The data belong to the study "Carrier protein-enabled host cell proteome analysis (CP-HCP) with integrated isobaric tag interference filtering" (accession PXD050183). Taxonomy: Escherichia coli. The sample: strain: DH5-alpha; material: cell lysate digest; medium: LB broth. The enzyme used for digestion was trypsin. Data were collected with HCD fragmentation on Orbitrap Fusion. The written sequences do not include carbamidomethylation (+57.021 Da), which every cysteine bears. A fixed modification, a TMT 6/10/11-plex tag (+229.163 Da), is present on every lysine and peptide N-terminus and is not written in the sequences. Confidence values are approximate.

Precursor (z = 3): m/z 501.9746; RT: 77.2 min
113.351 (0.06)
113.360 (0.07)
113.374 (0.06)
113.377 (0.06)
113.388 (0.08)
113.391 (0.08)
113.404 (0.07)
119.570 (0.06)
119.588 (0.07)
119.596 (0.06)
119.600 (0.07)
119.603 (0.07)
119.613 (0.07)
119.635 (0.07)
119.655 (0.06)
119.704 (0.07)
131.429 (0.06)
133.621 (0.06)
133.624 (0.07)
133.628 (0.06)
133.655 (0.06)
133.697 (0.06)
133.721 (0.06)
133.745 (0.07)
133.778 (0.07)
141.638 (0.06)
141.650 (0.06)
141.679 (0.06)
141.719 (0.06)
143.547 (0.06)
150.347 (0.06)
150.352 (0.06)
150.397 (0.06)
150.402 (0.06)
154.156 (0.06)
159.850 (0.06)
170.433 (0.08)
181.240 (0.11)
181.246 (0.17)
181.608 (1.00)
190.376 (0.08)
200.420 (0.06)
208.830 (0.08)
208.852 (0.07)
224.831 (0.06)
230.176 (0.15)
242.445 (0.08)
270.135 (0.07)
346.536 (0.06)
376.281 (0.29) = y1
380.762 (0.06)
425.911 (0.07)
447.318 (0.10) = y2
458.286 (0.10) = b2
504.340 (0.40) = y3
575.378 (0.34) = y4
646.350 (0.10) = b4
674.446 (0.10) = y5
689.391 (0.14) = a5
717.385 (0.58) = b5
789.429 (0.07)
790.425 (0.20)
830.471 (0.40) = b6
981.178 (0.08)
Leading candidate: LDMGALVAGAK
Confidence in the match: 99%
Mods: only the fixed ones; Elemental formula: C61[13C]8H120N14[15N]2O18S; Explained intensity: 34%; Bonds covered: 8 of 10; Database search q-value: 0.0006; Protein match: Chaperone protein ClpB (clpB, P63285); Taxon: Escherichia coli; Precursor neutral mass: 1502.902 Da; Residues whose order the peaks leave open: L1-D2, M3-G4